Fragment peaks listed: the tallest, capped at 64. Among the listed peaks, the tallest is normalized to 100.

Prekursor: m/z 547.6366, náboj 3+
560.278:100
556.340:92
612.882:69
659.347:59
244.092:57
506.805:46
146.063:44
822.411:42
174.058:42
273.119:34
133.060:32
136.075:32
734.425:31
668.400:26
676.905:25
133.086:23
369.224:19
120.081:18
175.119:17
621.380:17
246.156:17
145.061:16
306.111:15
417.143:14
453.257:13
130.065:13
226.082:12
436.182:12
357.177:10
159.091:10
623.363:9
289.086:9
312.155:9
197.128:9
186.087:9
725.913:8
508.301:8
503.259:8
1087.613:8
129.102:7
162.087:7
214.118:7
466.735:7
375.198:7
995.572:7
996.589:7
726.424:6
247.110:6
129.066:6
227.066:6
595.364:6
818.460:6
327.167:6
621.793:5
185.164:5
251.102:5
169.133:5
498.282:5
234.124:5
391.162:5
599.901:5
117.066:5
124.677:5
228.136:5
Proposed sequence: [Acetyl]-MDQLVNFIIRPPR
Conf.: confident, 99%
Elemental formula: C74H121N21O19S; Monoisotopic mass: 1639.8868 Da; Explained intensity: 48%; Bonds covered: 7 of 12; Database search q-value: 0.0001; Measured neutral mass: 1639.888 Da
Assigned peaks: 120.081 immonium F; 146.063 a1+; 174.058 b1+; 175.119 y1+; 214.118 int VN; 244.092 int DQ; 289.086 b2+; 357.177 int DQL; 369.224 y3+; 417.143 b3+; 506.805 y8++; 508.301 y4-NH3+; 556.340 y9++; 612.882 y10++; 621.380 y5-NH3+; 668.400 y11-NH3++; 676.905 y11++; 725.913 y12-NH3++; 734.425 y12++; 995.572 y8-NH3+

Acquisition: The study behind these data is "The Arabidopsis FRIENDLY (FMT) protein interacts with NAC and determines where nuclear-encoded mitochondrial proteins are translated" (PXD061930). This one is from Arabidopsis thaliana. Peptides were produced with trypsin as the protease. Instrument = Q Exactive Plus.